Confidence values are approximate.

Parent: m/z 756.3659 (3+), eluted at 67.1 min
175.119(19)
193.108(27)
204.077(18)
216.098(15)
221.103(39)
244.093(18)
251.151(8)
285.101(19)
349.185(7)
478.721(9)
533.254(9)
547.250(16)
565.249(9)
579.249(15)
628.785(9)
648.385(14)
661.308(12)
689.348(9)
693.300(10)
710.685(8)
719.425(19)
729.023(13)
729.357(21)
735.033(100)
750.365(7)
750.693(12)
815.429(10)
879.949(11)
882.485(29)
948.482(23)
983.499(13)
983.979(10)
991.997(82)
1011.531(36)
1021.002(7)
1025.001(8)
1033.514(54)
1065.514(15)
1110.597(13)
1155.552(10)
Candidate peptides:
#1 HM(ox)SHERPEHVEYAFLNVR - 0.99
Modified residues: oxidation on M2 | Calculated monoisotopic mass: 2266.0702 Da | Mass error: +2.5 ppm | Backbone bonds with an ion: 11 of 17 | Residues the ladder does not order: R6-H9, F14-V17
Interpreted peaks:
175.119: y1
221.103: b2-64
285.101: b2
579.249: b9^2
628.785: b10^2
648.385: y5
693.300: b11^2
719.425: y6
735.033: parent-64^3
750.365: parent-18^3
750.693: parent-17^3
815.429: y13^2
879.949: y14^2
882.485: y7
948.482: y15^2
991.997: y16^2
1011.531: y8
1033.514: y17-64^2
1065.514: y17^2
1110.597: y9

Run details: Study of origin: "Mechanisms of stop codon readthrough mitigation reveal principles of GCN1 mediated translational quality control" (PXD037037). The study covers Caenorhabditis elegans and Homo sapiens. The enzyme used for digestion was trypsin. Instrument = Q Exactive HF; fragmentation = HCD.